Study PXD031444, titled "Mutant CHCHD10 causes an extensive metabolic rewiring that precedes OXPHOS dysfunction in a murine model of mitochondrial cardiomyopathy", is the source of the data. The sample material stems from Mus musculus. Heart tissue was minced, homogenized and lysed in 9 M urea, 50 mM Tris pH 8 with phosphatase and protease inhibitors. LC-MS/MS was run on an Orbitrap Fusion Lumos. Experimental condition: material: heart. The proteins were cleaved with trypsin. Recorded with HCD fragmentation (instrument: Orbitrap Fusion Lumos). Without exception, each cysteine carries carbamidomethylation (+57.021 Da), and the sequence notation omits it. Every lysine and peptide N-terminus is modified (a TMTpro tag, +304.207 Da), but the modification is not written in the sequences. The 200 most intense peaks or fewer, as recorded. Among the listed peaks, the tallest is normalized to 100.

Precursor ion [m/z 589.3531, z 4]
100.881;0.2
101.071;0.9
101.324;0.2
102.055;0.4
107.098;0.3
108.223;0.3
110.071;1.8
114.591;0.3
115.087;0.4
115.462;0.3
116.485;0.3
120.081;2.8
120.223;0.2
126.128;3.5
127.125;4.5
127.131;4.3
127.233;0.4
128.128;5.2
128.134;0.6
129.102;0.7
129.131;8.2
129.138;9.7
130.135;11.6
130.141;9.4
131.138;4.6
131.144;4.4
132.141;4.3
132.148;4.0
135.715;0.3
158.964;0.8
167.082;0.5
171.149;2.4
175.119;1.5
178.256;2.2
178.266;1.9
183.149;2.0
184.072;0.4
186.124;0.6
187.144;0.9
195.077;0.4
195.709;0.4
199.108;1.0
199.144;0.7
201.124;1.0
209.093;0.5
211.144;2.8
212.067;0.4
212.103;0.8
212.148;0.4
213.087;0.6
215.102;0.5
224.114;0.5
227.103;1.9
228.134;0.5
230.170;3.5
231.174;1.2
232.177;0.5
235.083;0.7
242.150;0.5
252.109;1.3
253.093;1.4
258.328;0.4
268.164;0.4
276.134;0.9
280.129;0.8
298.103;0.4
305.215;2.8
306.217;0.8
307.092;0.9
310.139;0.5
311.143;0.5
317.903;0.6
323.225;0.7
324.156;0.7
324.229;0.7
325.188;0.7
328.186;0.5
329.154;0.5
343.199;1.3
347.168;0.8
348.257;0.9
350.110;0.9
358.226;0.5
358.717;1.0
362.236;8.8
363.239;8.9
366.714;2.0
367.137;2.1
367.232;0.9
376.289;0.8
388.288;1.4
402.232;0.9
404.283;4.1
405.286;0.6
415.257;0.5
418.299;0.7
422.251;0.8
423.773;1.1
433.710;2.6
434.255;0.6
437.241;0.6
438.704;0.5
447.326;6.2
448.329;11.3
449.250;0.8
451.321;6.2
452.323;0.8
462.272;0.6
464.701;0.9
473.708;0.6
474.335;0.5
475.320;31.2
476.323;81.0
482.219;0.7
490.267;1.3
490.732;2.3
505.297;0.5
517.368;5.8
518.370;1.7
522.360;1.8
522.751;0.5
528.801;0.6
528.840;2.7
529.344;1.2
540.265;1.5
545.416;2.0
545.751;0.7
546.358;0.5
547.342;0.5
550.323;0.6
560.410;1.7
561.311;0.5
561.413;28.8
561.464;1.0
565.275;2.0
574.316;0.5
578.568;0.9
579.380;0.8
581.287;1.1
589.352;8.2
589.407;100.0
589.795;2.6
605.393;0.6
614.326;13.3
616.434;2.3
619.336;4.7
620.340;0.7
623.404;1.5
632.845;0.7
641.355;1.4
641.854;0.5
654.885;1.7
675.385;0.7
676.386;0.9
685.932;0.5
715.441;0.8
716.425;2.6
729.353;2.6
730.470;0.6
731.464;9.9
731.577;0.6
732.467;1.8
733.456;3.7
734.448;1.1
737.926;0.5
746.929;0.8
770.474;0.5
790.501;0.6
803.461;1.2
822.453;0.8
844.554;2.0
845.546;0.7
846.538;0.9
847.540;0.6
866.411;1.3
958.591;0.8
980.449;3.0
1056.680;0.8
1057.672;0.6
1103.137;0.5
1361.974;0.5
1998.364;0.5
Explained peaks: 451.321 is y(1) +K; 522.360 is y(2) +A; 605.393 is y(3) +T(-h2o); 733.456 is y(4) +Q; 367.232 is y(4)²⁺; 846.538 is y(5) +I; 423.773 is y(5)²⁺; 1056.680 is y(7) +PL; 528.840 is y(7)²⁺; 404.283 is b(1) +V; 517.368 is b(2) +L; 616.434 is b(3) +V; 731.464 is b(4) +D; 844.554 is b(5) +I; 958.591 is b(6) +N; 715.441 is y(4)-H2O; 716.425 is y(4)-NH3; 358.226 is y(4)-H2O²⁺; 358.717 is y(4)-NH3²⁺; 415.257 is y(5)-NH3²⁺; 746.929 is y(11)-H2O²⁺; 803.461 is y(12)-H2O²⁺; 376.289 is a(1); 589.352 is precursor⁴⁺; 101.071 is immonium Q; 102.055 is immonium E; 305.215 is intact tag; 126.128 is reporter ion; 127.125 is reporter ion; 127.131 is reporter ion; 128.128 is reporter ion; 128.134 is reporter ion; 129.131 is reporter ion; 129.138 is reporter ion; 130.135 is reporter ion; 130.141 is reporter ion; 131.138 is reporter ion; 131.144 is reporter ion; 132.141 is reporter ion; 132.148 is reporter ion; 306.217 is intact tag+i; 405.286 is b(1)+i; 452.323 is y(1)+i; 518.370 is b(2)+i; 529.344 is y(7)²⁺+i; 732.467 is b(4)+i; 847.540 is y(5)+i
Peptide call: VLVDINNPEPLIQT(-h2o)AK
Posterior probability: 0.25
Precursor neutral mass: 2353.383 Da